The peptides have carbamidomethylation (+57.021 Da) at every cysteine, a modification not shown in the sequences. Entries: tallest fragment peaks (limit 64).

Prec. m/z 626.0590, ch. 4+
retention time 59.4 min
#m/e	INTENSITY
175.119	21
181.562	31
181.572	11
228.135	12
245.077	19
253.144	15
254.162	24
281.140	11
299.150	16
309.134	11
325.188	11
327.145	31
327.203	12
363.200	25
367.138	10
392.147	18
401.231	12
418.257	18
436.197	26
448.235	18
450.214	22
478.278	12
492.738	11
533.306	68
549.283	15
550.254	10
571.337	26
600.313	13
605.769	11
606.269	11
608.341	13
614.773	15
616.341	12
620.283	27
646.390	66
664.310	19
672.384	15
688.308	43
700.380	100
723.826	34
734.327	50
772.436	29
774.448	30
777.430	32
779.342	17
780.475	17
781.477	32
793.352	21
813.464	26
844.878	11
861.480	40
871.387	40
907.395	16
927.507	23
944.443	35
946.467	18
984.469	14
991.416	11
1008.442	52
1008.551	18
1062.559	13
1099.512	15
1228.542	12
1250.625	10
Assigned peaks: y(1) at 175.119; IN internal at 228.135; ED internal at 245.077; b(2) at 254.162; HNG internal at 309.134; FED internal at 392.147; b(3) at 401.231; y(7)++ at 436.197; y(3) at 448.235; y(8)++ at 492.738; y(9)++ at 550.254; b(4) at 571.337; y(10)-H2O++ at 605.769; y(10)-H2O++ iso1 at 606.269; y(10)++ at 614.773; y(5) at 620.283; a(5) at 672.384; y(11)++ at 688.308; b(5) at 700.380; y(12)++ at 723.826; y(6) at 734.327; y(13)-NH3++ at 779.342; b(6) at 813.464; y(14)++ at 844.878; y(7) at 871.387; b(7) at 927.507; y(8) at 984.469; y(10) at 1228.542
Top candidate: RPFK[Acetyl]EINQAFEDLHNGDCLR
How sure: almost certain, 99%
Modified residues: acetylation on K4
Calculated monoisotopic mass: 2500.1917 Da
Explained intensity: 44%
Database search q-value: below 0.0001
Protein: S-(hydroxymethyl)glutathione dehydrogenase (SFA1, P32771)
Order not fixed by the main ion series: R1-P2, G16-D17, C18-L19

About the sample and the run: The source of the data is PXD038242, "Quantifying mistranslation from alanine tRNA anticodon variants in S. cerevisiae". Taxon: Saccharomyces cerevisiae. Conditions of this sample: material: cells; medium: medium lacking leucine and uracil. Digest: trypsin. Note that the data were acquired on Orbitrap Eclipse with HCD fragmentation.